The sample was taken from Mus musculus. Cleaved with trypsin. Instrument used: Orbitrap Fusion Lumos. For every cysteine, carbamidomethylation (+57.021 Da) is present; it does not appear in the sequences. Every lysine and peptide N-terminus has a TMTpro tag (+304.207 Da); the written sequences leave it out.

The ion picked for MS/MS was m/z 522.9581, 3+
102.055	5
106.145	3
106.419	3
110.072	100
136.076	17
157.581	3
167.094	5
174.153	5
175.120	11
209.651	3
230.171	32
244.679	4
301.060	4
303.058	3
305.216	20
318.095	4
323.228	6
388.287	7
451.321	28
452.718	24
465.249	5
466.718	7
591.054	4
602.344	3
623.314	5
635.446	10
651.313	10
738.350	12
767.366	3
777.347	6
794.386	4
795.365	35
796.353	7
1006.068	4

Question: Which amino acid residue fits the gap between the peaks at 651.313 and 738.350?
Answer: The peaks are 87.037 apart, matching serine (S) with residue mass 87.032.

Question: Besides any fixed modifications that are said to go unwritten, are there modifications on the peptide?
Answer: None to report.

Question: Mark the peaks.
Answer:
451.321 y1 +K
635.446 y3 +LA
465.249 b1 +C
651.313 b3 +GE
738.350 b4 +S
795.365 b5 +G
466.718 b6²⁺ +H
623.314 a3
102.055 imm. E
110.072 imm. H
305.216 intact tag

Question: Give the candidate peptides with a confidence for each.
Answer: CGESGHLAK
Conf.: firm, 99%
Not ruled out: none in contention

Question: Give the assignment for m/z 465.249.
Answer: The identity of the m/z 465.249 peak is b1: the first residue (C), charge 1+.

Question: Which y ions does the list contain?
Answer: y1 and y3.